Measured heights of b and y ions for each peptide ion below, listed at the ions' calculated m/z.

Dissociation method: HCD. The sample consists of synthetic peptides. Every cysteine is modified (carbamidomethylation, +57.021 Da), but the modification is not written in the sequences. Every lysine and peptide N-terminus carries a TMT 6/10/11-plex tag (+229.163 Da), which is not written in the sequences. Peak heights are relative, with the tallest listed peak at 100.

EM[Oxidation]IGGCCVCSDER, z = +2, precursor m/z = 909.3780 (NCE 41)
175.12: 44 y1, 304.16: 100 y2
359.21: 41 b1, 419.19: 4 y3
506.25: 7 b2, 666.25: 7 y5
676.35: 1 b4, 733.38: 4 b5
765.32: 6 y6, 893.41: 2 b6
925.35: 5 y7, 1053.44: 2 b7
1142.40: 4 y9, 1199.42: 13 y10
1312.51: 7 y11

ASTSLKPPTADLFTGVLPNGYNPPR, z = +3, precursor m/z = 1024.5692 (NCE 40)
175.12: 27 y1, 272.17: 34 y2
301.21: 39 b1, 369.22: 64 y3
388.24: 28 b2, 489.29: 26 b3
523.83: 88 b6^2, 572.36: 9 b7^2
576.32: 79 b4, 646.33: 8 y5
671.41: 25 b9^2, 689.40: 48 b5
703.35: 16 y6, 706.93: 9 b10^2
764.44: 100 b11^2, 820.98: 25 b12^2
894.52: 10 b13^2, 914.45: 75 y8
973.55: 18 b15^2, 1023.09: 4 b16^2
1027.53: 27 y9, 1046.66: 47 b6
1126.60: 8 y10, 1183.62: 29 y11
1284.67: 30 y12, 1431.74: 22 y13
1544.82: 35 y14, 1659.85: 10 y15
1730.89: 5 y16, 1928.99: 6 y18

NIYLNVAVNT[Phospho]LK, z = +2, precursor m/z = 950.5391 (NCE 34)
344.21: 63 b1, 376.28: 100 y1
457.30: 64 b2, 489.36: 73 y2
620.36: 57 b3, 733.44: 45 b4
847.49: 68 b5, 946.56: 53 b6
1017.59: 46 b7, 1116.66: 28 b8
1230.70: 21 b9

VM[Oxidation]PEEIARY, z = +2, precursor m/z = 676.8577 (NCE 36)
182.08: 10 y1, 329.24: 95 b1
338.18: 7 y2, 409.22: 9 y3
476.27: 31 b2, 522.30: 52 y4
586.32: 10 b8^2, 651.35: 48 y5
702.37: 10 b4, 780.39: 9 y6
831.41: 47 b5, 877.44: 100 y7
944.50: 15 b6, 1024.48: 10 y8

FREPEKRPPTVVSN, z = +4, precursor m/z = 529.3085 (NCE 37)
133.06: 80 y1, 220.09: 49 y2
267.17: 22 b2^2, 331.69: 54 b3^2
415.92: 4 b6^3, 444.74: 8 b5^2
467.95: 11 b7^3, 500.30: 95 b8^3
566.33: 34 b10^3, 599.36: 100 b11^3
613.87: 5 y9^2, 623.37: 94 b6^2
632.38: 78 b12^3, 661.39: 53 b13^3
662.38: 18 b3, 701.42: 6 b7^2
713.38: 6 y7, 726.92: 15 y11^2
898.53: 11 b11^2

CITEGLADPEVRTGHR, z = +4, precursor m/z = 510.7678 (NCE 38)
175.12: 31 y1, 312.18: 1 y2
313.68: 1 y5^2, 363.21: 26 y6^2
369.20: 3 y3, 390.20: 54 b1
427.73: 3 y7^2, 470.25: 8 y4
476.26: 100 y8^2, 503.28: 22 b2
533.77: 2 y9^2, 569.29: 9 y10^2
604.33: 15 b3, 625.83: 2 y11^2
626.35: 2 y5, 654.34: 7 y12^2
718.87: 2 y13^2, 733.38: 12 b4
790.40: 26 b5, 903.48: 2 b6

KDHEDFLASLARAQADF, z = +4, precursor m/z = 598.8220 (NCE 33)
166.09: 83 y1, 281.11: 23 y2
294.22: 2 b1^2, 323.52: 1 b4^3
351.73: 47 b2^2, 352.15: 2 y3
361.87: 40 b5^3, 410.89: 18 b6^3
420.26: 9 b3^2, 448.58: 9 b7^3
472.26: 4 b8^3, 484.78: 11 b4^2
501.27: 1 b9^3, 542.30: 100 b5^2
614.68: 13 b12^3, 615.83: 98 b6^2
638.36: 6 b13^3, 672.37: 49 b7^2
681.05: 37 b14^3, 702.46: 4 b2
704.72: 16 b15^3, 707.35: 6 y6
707.89: 22 b8^2, 743.07: 80 b16^3
751.41: 10 b9^2, 778.38: 22 y7
843.47: 1 b11^2, 891.47: 6 y8
978.50: 14 y9, 1049.54: 8 y10

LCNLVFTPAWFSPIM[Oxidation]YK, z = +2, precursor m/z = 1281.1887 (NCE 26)
343.25: 13 b1, 376.28: 19 y1
503.28: 5 b2, 539.34: 13 y2
617.33: 12 b3, 686.37: 9 y3
730.41: 37 b4, 829.48: 68 b5
896.51: 23 y5, 976.55: 52 b6
983.54: 16 y6, 1077.60: 100 b7
1130.61: 16 y7, 1245.69: 16 b9
1316.69: 7 y8, 1431.77: 13 b10
1484.78: 46 y10, 1578.83: 10 b11
1585.83: 15 y11, 1665.87: 9 b12
1732.90: 15 y12, 1831.97: 5 y13

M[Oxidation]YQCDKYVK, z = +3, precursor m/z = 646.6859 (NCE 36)
376.28: 31 y1, 377.21: 7 b1
475.34: 14 y2, 498.34: 100 y4^2
540.27: 2 b2, 555.85: 7 y5^2
635.87: 8 y6^2, 638.41: 12 y3
650.83: 2 b6^2, 668.33: 2 b3
699.89: 10 y7^2, 732.36: 3 b7^2
781.43: 27 y8^2, 943.39: 6 b5
995.67: 3 y4

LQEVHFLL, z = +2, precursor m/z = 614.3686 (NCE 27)
245.19: 3 y2, 392.25: 3 y3
418.75: 94 b5^2, 492.28: 100 b6^2
529.31: 5 y4, 548.82: 62 b7^2
600.36: 9 b3, 628.38: 2 y5
699.42: 18 b4, 836.48: 11 b5
983.55: 1 b6

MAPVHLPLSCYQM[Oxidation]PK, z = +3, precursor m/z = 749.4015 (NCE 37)
237.17: 1 y2^2, 361.21: 11 b1
376.28: 14 y1, 383.22: 63 b5^2
432.25: 27 b2, 439.76: 18 b6^2
473.33: 72 y2, 488.29: 4 b7^2
529.30: 7 b3, 544.83: 5 b8^2
588.34: 2 b9^2, 620.36: 9 y3
628.37: 100 b4, 668.36: 3 b10^2
684.85: 5 y9^2, 748.42: 6 y4
765.43: 51 b5, 813.92: 3 b12^2
878.51: 23 b6, 911.49: 5 y5
1071.52: 3 y6, 1158.55: 5 y7
1368.69: 5 y9

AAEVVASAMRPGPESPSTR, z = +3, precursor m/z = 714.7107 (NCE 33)
175.12: 33 y1, 276.17: 4 y2
301.21: 28 b1, 372.24: 14 b2
387.19: 4 y7^2, 460.25: 14 y4
464.23: 24 y9^2, 501.29: 31 b3
547.28: 54 y5, 600.36: 45 b4
608.34: 89 b10^2, 643.32: 6 y12^2
685.38: 11 b12^2, 686.84: 4 y13^2
699.42: 32 b5, 722.35: 13 y14^2
733.90: 5 b13^2, 770.46: 23 b6
771.89: 20 y15^2, 773.38: 9 y7
798.42: 76 b14^2, 821.42: 24 y16^2
830.40: 8 y8, 841.94: 37 b15^2
857.49: 13 b7, 885.94: 18 y17^2
921.46: 39 y18^2, 927.45: 100 y9
933.98: 17 b17^2, 984.51: 30 b18^2
1059.57: 5 b9

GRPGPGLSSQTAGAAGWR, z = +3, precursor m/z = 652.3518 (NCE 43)
175.12: 100 y1, 222.15: 5 b2^2
299.19: 4 b4^2, 309.16: 4 y6^2
347.71: 2 b5^2, 361.20: 3 y2
376.22: 9 b6^2, 418.22: 7 y3
432.77: 5 b7^2, 443.29: 5 b2
476.28: 7 b8^2, 489.26: 12 y4
519.80: 11 b9^2, 560.29: 6 y5
583.83: 22 b10^2, 617.32: 27 y6
634.35: 22 b11^2, 669.87: 10 b12^2
688.35: 31 y7, 698.38: 33 b13^2
733.90: 12 b14^2, 751.44: 3 b6
756.88: 4 y16^2, 789.40: 28 y8
797.93: 4 b16^2, 890.97: 4 b17^2
917.46: 8 y9, 1004.49: 11 y10
1038.59: 3 b9, 1091.52: 11 y11
1358.68: 4 y14, 1512.76: 3 y16

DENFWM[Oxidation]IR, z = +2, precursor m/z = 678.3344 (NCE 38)
175.12: 100 y1, 288.20: 27 y2
345.20: 46 b1, 435.24: 1 y3
474.24: 26 b2, 588.28: 49 b3
621.32: 2 y4, 735.35: 76 b4
882.43: 2 y6, 921.43: 26 b5
1011.47: 2 y7, 1068.47: 3 b6